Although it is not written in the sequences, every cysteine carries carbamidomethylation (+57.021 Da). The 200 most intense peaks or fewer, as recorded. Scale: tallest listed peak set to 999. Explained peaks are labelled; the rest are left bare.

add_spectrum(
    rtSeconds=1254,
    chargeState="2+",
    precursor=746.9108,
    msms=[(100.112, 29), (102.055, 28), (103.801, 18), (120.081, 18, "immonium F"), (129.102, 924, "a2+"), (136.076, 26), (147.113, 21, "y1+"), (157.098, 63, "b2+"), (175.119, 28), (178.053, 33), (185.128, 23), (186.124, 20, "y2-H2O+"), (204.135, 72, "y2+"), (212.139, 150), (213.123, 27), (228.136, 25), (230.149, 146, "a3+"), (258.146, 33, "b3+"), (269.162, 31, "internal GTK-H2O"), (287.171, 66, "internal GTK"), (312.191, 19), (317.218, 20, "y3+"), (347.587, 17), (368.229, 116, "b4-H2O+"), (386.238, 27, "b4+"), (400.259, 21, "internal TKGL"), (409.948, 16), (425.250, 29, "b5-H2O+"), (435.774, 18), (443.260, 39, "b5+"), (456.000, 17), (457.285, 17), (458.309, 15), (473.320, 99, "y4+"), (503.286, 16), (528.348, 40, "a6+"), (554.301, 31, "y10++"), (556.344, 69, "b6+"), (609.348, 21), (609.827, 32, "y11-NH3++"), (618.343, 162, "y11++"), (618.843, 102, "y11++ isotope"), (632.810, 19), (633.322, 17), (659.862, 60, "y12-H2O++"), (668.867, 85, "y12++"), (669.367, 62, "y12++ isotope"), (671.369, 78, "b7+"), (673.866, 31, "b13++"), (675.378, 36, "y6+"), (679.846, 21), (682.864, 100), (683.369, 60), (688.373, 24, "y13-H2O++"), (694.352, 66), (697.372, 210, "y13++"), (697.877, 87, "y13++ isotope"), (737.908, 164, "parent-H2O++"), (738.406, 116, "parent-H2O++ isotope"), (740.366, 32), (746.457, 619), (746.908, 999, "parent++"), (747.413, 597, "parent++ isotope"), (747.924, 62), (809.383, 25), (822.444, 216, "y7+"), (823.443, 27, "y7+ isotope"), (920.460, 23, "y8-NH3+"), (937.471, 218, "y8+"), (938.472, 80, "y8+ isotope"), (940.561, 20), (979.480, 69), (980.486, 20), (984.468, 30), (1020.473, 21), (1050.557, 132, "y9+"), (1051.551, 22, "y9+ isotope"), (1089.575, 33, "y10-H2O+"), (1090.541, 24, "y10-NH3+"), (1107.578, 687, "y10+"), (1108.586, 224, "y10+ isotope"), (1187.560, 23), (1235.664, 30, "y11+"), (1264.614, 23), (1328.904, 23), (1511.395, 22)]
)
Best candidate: VGTKGLDFSDRIGK
Reliability: 99%
Modified residues: none
Precursor mass error: +1.7 ppm
Protein's organism: Homo sapiens

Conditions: Derived from Homo sapiens. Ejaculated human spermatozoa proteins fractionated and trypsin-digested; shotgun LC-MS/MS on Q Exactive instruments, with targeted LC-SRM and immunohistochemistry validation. Recorded for this sample: material: ejaculated spermatozoa. Proteolytic enzyme: trypsin. Which fragmentation method? HCD.